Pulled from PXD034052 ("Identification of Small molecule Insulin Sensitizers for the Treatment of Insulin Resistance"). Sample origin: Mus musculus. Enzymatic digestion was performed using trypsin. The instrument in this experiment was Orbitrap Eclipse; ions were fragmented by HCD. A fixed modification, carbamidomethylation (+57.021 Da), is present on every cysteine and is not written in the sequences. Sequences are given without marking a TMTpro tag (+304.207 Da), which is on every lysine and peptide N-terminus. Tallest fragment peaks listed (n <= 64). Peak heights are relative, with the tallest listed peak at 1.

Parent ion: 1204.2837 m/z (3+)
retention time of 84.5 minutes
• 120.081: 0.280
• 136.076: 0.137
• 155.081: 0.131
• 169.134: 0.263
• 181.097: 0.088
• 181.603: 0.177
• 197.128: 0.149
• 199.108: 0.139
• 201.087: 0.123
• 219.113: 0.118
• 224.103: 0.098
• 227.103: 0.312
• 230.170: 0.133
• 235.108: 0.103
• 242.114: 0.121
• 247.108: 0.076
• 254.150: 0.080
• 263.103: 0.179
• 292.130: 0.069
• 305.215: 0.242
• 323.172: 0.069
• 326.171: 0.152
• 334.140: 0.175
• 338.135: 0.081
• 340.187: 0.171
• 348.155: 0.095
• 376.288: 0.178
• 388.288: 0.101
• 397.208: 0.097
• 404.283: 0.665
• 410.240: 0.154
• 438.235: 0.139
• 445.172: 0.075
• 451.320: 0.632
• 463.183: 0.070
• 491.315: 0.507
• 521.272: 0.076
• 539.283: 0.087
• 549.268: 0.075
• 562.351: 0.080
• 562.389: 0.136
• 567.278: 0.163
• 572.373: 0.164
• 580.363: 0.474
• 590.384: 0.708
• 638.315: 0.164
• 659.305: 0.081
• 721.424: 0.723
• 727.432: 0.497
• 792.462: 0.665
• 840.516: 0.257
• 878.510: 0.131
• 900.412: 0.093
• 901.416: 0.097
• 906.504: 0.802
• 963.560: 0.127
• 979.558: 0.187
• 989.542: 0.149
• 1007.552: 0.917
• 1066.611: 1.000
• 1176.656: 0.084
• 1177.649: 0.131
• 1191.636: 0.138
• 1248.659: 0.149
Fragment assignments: 120.081 imm. F, 136.076 imm. Y, 155.081 GP internal, 169.134 PV-CO internal, 181.097 TP-H2O internal, 197.128 PV internal, 199.108 TP internal, 201.087 EA internal, 219.113 AF internal, 224.103 PSG-H2O internal, 227.103 PE internal, 235.108 FD-CO internal, 242.114 PSG internal, 254.150 GPV internal, 263.103 FD internal, 292.130 YQ internal, 305.215 intact tag, 326.171 PVE internal, 334.140 AFD internal, 340.187 PEL internal, 348.155 EAF internal, 376.288 a1, 397.208 PVEA internal, 404.283 b1, 438.235 PSGPV internal, 451.320 y1, 463.183 EAFD internal, 491.315 b2, 562.351 y2-H2O, 562.389 a3, 567.278 PSGPVE internal, 572.373 b3-H2O, 580.363 y2, 590.384 b3, 659.305 PVEAFD internal, 721.424 b4, 727.432 y3, 792.462 b5, 840.516 y4, 878.510 a6, 906.504 b6, 979.558 a7, 989.542 b7-H2O, 1007.552 b7, 1066.611 y6, 1176.656 y7-H2O, 1177.649 y7-NH3, 1191.636 b9, 1248.659 b10
Leading candidate: VSVMANTPSGPVEAFDFAEYQPELFEK (99%)
Monoisotopic mass: 3609.8198 Da
Mass error: +2.6 ppm
Matched intensity: 89%
From protein: Collagen alpha-3(VI) chain (Col6a3, E9PWQ3)
Protein positions: 1884-1910
Protein's organism: Mus musculus
Measured neutral mass: 3609.829 Da